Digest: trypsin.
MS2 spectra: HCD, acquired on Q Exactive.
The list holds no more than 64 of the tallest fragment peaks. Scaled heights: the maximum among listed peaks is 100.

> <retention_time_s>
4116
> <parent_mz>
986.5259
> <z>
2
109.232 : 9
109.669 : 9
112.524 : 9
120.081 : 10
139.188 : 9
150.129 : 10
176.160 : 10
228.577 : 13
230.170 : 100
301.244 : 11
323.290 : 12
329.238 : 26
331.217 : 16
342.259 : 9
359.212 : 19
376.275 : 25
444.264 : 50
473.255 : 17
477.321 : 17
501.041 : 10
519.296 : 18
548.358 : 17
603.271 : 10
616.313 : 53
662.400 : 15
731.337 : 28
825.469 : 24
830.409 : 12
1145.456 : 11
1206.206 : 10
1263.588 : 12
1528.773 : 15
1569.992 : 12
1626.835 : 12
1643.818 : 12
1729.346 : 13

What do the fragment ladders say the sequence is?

Neutral mass 1971.037 Da (precursor m/z 986.5259, 2+).

y series, C-terminal residue first, counted from water plus a proton (19.018):
y1 376.275: +357.257 = K(+229.16)
y2 477.321: +101.046 = T
y3 548.358: +71.037 = A
y4 662.400: +114.042 = N
y5 825.469: +163.069 = Y
y 1528.773: +703.304 = a gap of unknown composition
y 1643.818: +115.045 = D
MH+ exceeds the last y ion by 328.23, corresponding to V with the terminal +229.16

Starting from a proton (1.007), the b series reads from the N-terminus:
b1 329.238: +328.231 = V with the terminal +229.16
b2 444.264: +115.026 = D
b4 616.313: +172.049 = a gap that fits D + G (order open)
b5 731.337: +115.024 = D
b6 830.409: +99.072 = V

From b 830.409, y 825.469 and the neutral mass: 317.17 = a gap of unknown composition

Result: [TMT6plex]-VD<172.049>DV<317.17>YNATK[TMT6plex], incomplete where a mass is shown.

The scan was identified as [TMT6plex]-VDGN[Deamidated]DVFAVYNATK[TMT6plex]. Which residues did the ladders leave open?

172.049: GN[Deamidated], 172.048 by calculation
317.17: FAV, 317.174 by calculation
The peptide's calculated mass is 1971.036 Da.

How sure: 0.98
Peak assignments: {"376.275": "y1", "477.321": "y2", "548.358": "y3", "662.400": "y4", "825.469": "y5", "1528.773": "y12", "1643.818": "y13", "329.238": "b1", "444.264": "b2", "616.313": "b4", "731.337": "b5", "830.409": "b6", "301.244": "a1", "120.081": "imm. F", "230.170": "tag ion"}